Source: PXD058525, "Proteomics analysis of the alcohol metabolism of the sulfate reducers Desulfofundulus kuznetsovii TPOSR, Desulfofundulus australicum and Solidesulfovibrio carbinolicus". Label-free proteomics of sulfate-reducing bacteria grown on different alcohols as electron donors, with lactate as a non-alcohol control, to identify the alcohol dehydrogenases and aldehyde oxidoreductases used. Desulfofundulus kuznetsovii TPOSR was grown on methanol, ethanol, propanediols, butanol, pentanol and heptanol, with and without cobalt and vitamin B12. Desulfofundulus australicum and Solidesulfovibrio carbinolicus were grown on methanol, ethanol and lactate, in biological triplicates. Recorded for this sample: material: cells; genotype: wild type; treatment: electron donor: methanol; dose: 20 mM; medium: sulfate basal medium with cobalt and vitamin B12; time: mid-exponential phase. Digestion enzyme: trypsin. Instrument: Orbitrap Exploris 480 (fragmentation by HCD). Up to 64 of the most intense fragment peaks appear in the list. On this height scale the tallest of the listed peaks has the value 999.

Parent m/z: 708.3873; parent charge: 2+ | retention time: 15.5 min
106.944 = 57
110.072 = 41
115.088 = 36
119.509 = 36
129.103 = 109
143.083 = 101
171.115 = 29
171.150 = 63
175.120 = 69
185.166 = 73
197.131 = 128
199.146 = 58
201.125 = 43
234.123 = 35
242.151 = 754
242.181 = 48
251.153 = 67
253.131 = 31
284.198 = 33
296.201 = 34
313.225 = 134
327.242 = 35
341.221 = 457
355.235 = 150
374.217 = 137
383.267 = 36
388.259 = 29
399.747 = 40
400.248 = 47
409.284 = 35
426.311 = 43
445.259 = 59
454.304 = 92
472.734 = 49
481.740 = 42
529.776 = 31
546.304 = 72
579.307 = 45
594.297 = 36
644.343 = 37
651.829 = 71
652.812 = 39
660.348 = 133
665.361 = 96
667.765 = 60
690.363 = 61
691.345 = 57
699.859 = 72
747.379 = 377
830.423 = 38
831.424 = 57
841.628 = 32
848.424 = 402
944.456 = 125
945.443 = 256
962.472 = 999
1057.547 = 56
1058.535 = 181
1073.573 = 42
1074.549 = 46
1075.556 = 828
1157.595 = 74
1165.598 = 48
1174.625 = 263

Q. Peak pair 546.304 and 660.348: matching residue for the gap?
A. For a gap of 114.044, the match is asparagine (N), with residue mass 114.043.

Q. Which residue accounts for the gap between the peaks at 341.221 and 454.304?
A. The peaks are 113.083 apart, matching leucine or isoleucine (L/I) with residue mass 113.084.

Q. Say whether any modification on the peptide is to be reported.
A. No.

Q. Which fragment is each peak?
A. 175.120 y1; 374.217 y3; 445.259 y4; 546.304 y5; 660.348 y6; 747.379 y7; 848.424 y8; 962.472 y9; 481.740 y9^2+; 1075.556 y10; 1174.625 y11; 143.083 b2; 242.151 b3; 341.221 b4; 454.304 b5; 830.423 y8-18; 944.456 y9-18; 945.443 y9-17; 472.734 y9-18^2+; 1057.547 y10-18; 1058.535 y10-17; 1157.595 y11-17; 579.307 y11-17^2+; 115.088 a2; 313.225 a4; 426.311 a5; 171.115 int(AV); 171.150 int(VV-28); 199.146 int(VV); 383.267 int(AVVL)

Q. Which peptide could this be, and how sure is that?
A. AAVVLNTSNTAAQR - confident, 99%

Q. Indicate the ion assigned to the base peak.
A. m/z 962.472 is due to y9, that is, the last 9 residues (NTSNTAAQR), charge 1+.